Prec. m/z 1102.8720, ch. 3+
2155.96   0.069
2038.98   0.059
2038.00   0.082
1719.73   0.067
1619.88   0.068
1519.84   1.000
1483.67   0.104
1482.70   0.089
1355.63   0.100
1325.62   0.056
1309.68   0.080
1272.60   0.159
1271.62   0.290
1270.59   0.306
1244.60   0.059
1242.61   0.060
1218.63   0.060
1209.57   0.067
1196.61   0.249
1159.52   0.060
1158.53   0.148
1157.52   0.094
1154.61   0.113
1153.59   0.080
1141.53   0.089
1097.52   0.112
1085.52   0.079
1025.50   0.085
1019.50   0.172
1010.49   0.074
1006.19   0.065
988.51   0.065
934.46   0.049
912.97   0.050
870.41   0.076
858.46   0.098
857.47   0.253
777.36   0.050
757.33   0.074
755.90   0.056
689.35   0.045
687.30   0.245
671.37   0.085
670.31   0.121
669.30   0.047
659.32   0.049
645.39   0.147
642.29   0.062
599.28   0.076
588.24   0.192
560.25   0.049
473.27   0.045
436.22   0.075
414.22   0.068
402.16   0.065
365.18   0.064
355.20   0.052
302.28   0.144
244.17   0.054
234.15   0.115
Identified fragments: 234.15 y2 +SK | 365.18 y3 +M | 436.22 y4 +A | 599.28 y5 +Y | 1025.50 y9 | 1153.59 y10 +K | 912.97 y16²⁺ | 1157.52 b10 | 1270.59 b11 +L | 1482.70 b13 +PD | 1141.53 b20²⁺ | 1010.49 y18-NH3²⁺ | 1242.61 a11
Top candidate: MRVTQGCFSFLPDLSDDQIKQQVAYAMSK
Probability: 90%
Close rivals: none
Theoretical neutral mass: 3305.5883 Da; Error: +1.8 ppm; Cleavages seen: 9 of 28; Protein: Multifunctional fusion protein (rbcS, D1J7D7); Organism: Ectocarpus siliculosus; Order taken from the database: M1-F10, P12-D13, L14-I19, Q21-A24, S28-K29

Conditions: organism=Ectocarpus siliculosus. Recorded for this sample: strain: Ec32; material: histones from isolated nuclei; extract: acid-extracted histones, SDS-PAGE gel band, protease digest. Proteins were cut into peptides with trypsin. Mass spectrometer: Q Exactive HF-X. Fragmentation method: HCD.